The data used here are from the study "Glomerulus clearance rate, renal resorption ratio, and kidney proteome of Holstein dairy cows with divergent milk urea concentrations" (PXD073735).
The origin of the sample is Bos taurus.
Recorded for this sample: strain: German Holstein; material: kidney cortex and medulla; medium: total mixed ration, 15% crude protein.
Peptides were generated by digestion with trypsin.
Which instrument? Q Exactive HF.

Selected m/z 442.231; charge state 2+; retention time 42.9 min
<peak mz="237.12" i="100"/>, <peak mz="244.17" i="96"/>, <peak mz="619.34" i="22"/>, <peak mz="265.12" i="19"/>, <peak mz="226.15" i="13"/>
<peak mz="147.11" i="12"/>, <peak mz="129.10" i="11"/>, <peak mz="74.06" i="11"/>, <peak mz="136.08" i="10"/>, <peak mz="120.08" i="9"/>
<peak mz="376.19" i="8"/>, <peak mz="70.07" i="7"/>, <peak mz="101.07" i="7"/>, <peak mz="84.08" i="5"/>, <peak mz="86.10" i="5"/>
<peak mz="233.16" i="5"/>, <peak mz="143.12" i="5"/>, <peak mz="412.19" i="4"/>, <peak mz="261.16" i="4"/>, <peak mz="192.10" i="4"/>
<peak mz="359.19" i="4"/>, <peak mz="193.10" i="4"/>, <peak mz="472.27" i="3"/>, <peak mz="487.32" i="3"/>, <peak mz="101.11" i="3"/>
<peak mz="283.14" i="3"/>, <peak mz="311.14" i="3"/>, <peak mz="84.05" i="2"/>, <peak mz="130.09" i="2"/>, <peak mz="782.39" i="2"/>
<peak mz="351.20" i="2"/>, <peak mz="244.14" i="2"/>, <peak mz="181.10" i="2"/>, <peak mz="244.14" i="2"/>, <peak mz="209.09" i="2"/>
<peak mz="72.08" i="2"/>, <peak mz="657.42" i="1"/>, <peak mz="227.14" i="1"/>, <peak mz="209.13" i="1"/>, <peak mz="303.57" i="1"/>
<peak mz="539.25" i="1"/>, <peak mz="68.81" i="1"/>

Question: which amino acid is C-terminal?
Lysine, written K.

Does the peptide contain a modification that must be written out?
No.

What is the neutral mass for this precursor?
From (m/z − 1.00728) × 2 we get 882.447 Da.

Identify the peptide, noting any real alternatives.
TYFLDPK
Est. probability: 0.99
Could also be: none found

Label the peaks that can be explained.
70.07 is P immonium, 74.06 is a1, 84.08 is K-NH3 immonium, 86.10 is L/I immonium, 101.11 is K immonium, 120.08 is F immonium, 129.10 is y1-H2O, 130.09 is y1-NH3, 136.08 is Y immonium, 147.11 is y1, 226.15 is y2-H2O, 227.14 is y2-NH3, 233.16 is FL-CO internal, 237.12 is a2, 244.17 is y2, 261.16 is FL internal, 265.12 is b2, 283.14 is YF-CO internal, 311.14 is YF internal, 359.19 is y3, 376.19 is FLD internal, 412.19 is b3, 472.27 is y4, 539.25 is YFLD internal, 619.34 is y5